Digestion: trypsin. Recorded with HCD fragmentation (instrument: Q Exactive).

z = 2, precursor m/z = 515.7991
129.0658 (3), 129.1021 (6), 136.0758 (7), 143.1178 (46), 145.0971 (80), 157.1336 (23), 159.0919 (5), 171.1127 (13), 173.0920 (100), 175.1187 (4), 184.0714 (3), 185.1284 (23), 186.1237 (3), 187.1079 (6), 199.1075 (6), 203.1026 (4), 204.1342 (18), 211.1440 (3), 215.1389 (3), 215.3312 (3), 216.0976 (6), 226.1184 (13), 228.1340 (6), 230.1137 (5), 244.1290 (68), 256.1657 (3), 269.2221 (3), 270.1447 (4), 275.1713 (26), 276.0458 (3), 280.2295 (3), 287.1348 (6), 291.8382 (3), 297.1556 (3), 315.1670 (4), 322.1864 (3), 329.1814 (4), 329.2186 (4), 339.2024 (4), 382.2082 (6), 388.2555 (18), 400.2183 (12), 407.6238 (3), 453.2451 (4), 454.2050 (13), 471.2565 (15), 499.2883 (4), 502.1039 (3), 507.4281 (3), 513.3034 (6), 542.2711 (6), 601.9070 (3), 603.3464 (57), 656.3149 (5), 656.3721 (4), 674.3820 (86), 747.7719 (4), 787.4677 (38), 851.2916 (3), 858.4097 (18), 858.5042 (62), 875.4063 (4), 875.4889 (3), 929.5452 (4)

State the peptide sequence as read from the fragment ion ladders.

The precursor has m/z 515.7991 and charge 2+, which gives a neutral mass of 1029.584 Da.

The y series goes from the C-terminus, and its starting value is water plus a proton (19.018):
y2 204.1342: +185.1164 = a gap (could be G + K, in either order)
y3 275.1713: +71.0371 = A
y4 388.2555: +113.0842 = L/I
y6 603.3464: +215.0909 = a gap (could be N + T, or Q + S, in either order)
y7 674.3820: +71.0356 = A
y8 787.4677: +113.0857 = L/I
y9 858.5042: +71.0365 = A
y10 929.5452: +71.0410 = A
Gap between the last y ion and the whole peptide (MH+): 101.05 = T

For the b series, read from the N-terminus and start from a proton (1.007):
b2 173.0920: +172.0847 = a gap (could be A + T, in either order)
b3 244.1290: +71.0370 = A

Partial sequence: TAALA[215.0909]LA[185.1164]. Any L could be I.

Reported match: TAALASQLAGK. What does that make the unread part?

Gap 215.0909 -> SQ (215.091)
Gap 185.1164 -> GK (185.116)
Its calculated mass is 1029.582 Da, and the precursor gives 1029.584.

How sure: 0.99
Assigned peaks:
y2 204.1342
y3 275.1713
y4 388.2555
y6 603.3464
y7 674.3820
y8 787.4677
y9 858.5042
y10 929.5452
b2 173.0920
b3 244.1290
y1-H2O 129.1021
y2-H2O 186.1237
y2-NH3 187.1079
y5-NH3 499.2883
y7-H2O 656.3721
y7-NH3^2+ 329.1814
b3-H2O 226.1184
b4-H2O 339.2024
a2 145.0971
int(AG) 129.0658
int(AL-CO) 157.1336
int(AL) 185.1284
int(SQ) 216.0976
int(AAL) 256.1657
int(ASQ) 287.1348
int(LASQ) 400.2183